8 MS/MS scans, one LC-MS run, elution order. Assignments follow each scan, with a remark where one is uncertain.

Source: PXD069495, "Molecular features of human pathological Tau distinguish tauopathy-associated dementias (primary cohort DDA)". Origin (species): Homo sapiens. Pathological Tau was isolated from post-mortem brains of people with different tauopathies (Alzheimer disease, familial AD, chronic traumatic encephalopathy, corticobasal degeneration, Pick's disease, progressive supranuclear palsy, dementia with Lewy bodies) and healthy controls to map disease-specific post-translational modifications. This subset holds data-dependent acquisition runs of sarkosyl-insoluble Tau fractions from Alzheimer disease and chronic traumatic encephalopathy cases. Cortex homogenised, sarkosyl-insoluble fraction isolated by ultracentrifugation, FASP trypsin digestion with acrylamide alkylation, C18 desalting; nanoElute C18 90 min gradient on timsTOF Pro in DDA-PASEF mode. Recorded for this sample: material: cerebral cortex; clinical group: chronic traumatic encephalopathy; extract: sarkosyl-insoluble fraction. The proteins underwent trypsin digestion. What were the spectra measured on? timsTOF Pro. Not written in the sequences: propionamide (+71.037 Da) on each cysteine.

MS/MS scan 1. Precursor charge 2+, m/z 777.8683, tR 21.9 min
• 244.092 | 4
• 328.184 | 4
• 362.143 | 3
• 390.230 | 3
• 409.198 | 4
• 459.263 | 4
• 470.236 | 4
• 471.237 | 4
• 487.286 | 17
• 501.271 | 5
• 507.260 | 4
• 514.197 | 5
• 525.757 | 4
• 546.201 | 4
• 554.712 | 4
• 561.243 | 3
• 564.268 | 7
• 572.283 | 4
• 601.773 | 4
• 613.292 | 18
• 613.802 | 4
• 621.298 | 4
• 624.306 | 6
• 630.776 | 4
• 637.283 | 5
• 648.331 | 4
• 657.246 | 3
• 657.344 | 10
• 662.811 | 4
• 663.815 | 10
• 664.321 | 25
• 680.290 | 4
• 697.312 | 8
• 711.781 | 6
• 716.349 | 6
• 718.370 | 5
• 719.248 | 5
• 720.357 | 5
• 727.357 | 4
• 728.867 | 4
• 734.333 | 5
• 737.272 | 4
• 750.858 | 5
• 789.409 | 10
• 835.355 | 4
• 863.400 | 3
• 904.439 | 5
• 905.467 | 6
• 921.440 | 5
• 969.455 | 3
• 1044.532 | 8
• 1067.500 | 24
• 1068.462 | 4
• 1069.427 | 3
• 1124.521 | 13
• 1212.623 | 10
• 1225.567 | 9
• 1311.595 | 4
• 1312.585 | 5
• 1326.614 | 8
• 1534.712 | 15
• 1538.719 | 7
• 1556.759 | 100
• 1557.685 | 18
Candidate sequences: unidentified

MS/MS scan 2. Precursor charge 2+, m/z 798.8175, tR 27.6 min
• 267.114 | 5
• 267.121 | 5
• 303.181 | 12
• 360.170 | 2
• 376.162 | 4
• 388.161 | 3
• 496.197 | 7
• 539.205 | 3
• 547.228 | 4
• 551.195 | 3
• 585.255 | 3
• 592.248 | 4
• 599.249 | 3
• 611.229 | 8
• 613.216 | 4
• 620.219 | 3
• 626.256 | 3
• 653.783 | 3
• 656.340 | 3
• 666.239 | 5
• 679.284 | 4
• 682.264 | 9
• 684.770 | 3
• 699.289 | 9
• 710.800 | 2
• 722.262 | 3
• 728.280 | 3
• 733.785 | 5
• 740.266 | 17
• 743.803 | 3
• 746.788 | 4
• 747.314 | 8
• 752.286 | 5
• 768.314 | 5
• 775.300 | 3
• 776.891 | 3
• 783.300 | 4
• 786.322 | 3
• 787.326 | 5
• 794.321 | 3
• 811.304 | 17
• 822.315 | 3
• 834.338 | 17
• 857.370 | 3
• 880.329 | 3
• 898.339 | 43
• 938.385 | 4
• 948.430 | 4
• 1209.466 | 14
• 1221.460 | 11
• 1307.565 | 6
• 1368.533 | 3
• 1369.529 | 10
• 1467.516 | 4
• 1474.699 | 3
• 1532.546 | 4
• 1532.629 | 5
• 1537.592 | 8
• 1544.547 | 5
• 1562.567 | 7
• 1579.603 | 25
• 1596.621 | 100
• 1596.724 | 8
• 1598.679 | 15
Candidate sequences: not identified

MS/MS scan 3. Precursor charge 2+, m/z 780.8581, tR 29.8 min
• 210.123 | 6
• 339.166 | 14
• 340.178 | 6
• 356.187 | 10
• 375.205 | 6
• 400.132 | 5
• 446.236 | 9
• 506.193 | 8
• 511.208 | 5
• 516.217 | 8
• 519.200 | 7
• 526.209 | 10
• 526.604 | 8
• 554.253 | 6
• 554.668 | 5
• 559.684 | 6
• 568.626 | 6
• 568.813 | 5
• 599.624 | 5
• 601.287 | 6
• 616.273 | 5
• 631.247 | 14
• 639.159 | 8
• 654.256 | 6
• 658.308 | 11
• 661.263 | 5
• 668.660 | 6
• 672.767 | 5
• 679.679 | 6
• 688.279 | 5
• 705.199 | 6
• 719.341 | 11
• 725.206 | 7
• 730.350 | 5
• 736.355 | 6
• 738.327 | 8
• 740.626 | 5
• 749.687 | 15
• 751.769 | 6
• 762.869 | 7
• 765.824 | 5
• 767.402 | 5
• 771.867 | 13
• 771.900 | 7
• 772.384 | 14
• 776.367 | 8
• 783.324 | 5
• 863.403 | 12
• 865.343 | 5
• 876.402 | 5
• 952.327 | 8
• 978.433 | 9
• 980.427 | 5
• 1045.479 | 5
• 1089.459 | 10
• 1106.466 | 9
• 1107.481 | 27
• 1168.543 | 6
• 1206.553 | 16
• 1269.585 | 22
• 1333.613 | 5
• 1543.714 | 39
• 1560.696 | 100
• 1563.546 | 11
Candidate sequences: {"YQSHDYAFSSVEK": "65%"}
Peak annotations: 516.217 [b4], 631.247 [b5], 767.402 [y7], 865.343 [b7], 1045.479 [y9], 1269.585 [y11], 1560.696 [precursor]

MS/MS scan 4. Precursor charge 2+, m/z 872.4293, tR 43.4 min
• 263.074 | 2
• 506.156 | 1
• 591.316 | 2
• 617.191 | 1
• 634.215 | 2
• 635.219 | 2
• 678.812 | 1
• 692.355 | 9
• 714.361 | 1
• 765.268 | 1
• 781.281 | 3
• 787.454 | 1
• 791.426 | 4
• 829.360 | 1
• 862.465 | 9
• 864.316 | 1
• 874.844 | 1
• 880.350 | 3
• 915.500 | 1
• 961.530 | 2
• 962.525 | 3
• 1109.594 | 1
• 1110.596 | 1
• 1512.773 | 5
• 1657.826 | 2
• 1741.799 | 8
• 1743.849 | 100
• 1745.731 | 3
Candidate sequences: no peptide assigned

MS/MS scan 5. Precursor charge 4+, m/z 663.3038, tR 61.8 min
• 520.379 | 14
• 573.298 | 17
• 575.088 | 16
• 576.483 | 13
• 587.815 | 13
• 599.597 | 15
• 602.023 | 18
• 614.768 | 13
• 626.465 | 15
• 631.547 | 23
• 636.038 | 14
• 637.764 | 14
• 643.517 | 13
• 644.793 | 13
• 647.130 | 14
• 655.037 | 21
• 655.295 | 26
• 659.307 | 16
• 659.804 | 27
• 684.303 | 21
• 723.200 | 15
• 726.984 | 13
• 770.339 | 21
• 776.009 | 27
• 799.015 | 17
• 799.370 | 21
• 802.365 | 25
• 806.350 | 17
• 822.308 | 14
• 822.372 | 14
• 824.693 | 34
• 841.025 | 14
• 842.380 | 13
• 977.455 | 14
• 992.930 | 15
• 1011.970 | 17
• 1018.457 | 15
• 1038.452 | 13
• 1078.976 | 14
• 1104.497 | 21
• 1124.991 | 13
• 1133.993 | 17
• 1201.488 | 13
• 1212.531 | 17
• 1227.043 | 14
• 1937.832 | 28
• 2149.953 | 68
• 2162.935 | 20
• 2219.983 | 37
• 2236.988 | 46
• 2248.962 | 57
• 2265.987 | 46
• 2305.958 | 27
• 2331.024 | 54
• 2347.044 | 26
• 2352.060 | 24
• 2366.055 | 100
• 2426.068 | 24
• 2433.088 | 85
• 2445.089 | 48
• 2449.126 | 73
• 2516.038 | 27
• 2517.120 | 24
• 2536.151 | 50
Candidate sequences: not identified

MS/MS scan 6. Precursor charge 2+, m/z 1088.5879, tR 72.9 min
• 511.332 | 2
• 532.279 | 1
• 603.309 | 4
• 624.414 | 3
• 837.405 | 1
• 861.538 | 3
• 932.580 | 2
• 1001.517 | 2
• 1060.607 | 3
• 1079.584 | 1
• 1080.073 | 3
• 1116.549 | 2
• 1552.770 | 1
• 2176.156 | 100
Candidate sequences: no confident match

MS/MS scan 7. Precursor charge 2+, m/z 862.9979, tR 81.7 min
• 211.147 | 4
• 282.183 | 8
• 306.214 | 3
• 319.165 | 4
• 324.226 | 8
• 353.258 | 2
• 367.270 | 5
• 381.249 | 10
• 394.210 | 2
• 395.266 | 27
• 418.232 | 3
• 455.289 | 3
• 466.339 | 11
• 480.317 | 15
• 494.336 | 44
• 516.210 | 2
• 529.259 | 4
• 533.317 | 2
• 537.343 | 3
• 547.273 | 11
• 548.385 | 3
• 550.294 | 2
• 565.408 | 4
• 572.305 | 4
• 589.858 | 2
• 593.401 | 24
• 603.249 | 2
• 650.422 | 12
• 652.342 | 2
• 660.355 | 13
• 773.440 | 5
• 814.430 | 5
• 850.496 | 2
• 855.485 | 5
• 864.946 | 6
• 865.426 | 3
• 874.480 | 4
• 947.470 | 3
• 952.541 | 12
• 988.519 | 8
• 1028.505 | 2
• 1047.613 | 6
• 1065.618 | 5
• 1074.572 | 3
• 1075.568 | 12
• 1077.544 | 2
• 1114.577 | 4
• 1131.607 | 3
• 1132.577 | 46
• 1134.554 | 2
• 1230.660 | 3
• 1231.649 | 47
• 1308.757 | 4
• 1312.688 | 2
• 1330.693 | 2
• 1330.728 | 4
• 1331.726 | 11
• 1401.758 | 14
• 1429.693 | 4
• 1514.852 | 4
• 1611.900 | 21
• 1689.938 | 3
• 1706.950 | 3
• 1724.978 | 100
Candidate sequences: {"LPLAVVGSNTIIEVNGK isolated at M+1": "75%"}
Peak annotations: 211.147 [b2], 282.183 [internal PLA], 306.214 [b3-H2O], 324.226 [b3], 367.270 [a4], 381.249 [internal PLAV], 395.266 [b4], 466.339 [a5], 480.317 [internal PLAVV], 494.336 [b5], 529.259 [y5-NH3], 565.408 [a6], 593.401 [b6], 650.422 [b7], 855.485 [y8-H2O], 952.541 [b10], 1047.613 [b11-H2O], 1065.618 [b11], 1074.572 [y10], 1075.568 [y10 iso1], 1114.577 [y11-NH3], 1131.607 [y11], 1230.660 [y12], 1312.688 [y13-NH3]

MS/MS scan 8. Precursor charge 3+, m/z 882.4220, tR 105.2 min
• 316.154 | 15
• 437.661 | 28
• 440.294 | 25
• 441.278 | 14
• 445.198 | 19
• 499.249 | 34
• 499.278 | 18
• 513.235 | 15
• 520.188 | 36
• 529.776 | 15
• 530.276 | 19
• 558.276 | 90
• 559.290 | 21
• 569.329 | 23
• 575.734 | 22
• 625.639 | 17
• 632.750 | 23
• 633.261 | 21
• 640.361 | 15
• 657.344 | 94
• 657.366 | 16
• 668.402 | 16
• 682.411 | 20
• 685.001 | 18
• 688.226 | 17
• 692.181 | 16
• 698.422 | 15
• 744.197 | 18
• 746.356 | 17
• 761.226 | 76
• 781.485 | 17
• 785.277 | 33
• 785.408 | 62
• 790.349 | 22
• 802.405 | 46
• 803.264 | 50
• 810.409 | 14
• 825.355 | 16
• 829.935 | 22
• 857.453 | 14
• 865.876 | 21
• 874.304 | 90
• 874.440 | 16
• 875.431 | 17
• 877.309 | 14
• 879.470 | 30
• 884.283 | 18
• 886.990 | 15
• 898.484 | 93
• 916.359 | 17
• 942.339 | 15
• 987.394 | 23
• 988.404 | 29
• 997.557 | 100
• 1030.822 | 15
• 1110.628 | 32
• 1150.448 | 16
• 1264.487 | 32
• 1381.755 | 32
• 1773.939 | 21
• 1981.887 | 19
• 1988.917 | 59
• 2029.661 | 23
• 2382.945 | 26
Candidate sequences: {"DVTTPGHSTPVPDGKNAMSIFSSATK": "40%", "LGSAEEFNYTRM[Oxidation]GGNTVIEGVNDR": "20%"}
More than one peptide fits the precursor and some of the fragments.
Peak annotations for the leading candidate: 316.154 [b3], 802.405 [b16^2], 875.431 [y17^2], 1988.917 [b20-NH3]